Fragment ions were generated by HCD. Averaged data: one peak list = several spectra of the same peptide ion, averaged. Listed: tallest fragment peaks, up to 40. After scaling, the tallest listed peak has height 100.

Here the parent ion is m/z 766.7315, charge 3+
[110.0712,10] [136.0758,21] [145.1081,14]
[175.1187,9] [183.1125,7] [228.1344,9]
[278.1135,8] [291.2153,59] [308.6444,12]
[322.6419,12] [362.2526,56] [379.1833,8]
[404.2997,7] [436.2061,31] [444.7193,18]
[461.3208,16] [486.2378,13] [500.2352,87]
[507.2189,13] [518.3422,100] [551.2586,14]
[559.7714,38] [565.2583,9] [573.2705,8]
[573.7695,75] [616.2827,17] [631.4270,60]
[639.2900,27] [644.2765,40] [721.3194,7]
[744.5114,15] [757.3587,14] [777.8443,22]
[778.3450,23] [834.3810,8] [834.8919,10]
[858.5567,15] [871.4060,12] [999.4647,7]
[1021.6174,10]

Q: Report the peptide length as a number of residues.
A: A total of 17 residues.

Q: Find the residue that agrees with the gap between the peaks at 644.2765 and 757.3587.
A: The spacing comes out at 113.0822. That corresponds to leucine or isoleucine (L/I), residue mass 113.0841.

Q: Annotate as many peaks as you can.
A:
ion	m/z
immonium H	110.07
immonium Y	136.08
whole tag	145.11
int(IN)	228.13
int(YN)	278.11
y1	291.22
b4++	322.64
y2	362.25
b5++	379.18
b6++	436.21
y3	461.32
b7++	500.24
b3	507.22
y4	518.34
b8-NH3++	565.26
b8++	573.77
a4	616.28
y5	631.43
b9++	639.29
b4	644.28
y6	744.51
b5	757.36
b11++	777.84
b11++ isotope	778.35
b12++	834.38
b12++ isotope	834.89
y7	858.56
b6	871.41
b7	999.46
y8	1021.62

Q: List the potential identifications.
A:
1. [iTRAQ4plex]-MC[Carbamidomethyl]AHINQFMYNLLGVAK[iTRAQ4plex] [confident]